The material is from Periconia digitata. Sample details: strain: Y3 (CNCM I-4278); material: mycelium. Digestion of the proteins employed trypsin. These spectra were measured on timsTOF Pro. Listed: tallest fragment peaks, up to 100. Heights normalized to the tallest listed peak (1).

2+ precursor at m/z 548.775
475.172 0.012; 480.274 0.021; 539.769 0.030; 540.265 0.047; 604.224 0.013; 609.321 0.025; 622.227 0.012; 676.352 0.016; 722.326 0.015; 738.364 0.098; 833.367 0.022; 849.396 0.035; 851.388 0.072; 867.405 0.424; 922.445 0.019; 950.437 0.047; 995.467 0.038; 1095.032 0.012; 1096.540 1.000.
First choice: TKEEESFVK, high, 99%
Modified residues: none
Formula: C48H77N11O18
Bonds covered: 6 of 8
Source protein: ATP synthase subunit K, mitochondrial (PDIGIT_LOCUS10262, A0A9W4UMX0)
Precursor neutral mass: 1095.535 Da
Stretches of unproven order: T1-K2, S6-F7
Peak annotations: {"480.274": "y4+", "539.769": "p-H2O++", "540.265": "p-NH3++", "609.321": "y5+", "738.364": "y6+", "833.367": "b7-H2O+", "849.396": "y7-H2O+", "851.388": "b7+", "867.405": "y7+", "922.445": "a8+", "950.437": "b8+", "1096.540": "p+"}